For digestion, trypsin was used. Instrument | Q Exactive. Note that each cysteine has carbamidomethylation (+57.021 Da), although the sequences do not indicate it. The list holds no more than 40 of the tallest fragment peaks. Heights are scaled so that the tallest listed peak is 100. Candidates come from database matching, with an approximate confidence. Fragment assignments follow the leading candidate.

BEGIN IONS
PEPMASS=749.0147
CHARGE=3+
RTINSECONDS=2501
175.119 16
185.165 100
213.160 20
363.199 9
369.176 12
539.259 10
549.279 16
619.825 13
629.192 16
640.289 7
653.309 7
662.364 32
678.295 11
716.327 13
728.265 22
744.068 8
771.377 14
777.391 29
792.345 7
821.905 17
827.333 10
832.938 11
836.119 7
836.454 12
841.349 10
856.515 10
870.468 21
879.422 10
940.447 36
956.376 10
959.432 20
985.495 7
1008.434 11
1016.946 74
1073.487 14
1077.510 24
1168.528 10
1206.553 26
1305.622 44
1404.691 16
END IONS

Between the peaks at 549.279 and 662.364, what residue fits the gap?
The peaks are 113.085 apart, matching leucine or isoleucine (L/I) with residue mass 113.084.

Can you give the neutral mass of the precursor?
2244.022 Da, where the mass equals 3 times (m/z − 1.00728).

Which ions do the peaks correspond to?
175.119 y1 +R, 363.199 y3 +TS, 549.279 y4 +W, 662.364 y5 +L, 777.391 y6 +D, 940.447 y7 +Y, 1077.510 y8 +H, 539.259 y8²⁺, 1206.553 y9 +E, 1305.622 y10 +V, 1404.691 y11 +V, 771.377 y12²⁺ +H, 821.905 y13²⁺ +T, 879.422 y14²⁺ +D, 959.432 y15²⁺ +C, 1016.946 y16²⁺ +D, 678.295 y16³⁺, 1073.487 y17²⁺ +I, 213.160 b2 +VI, 841.349 b7, 1168.528 b10 +VVE, 792.345 b13²⁺ +HYD, 1008.434 y16-NH3²⁺, 185.165 a2

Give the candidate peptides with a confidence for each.
VIDCDTHVVEHYDLWTSR
Reliability: very high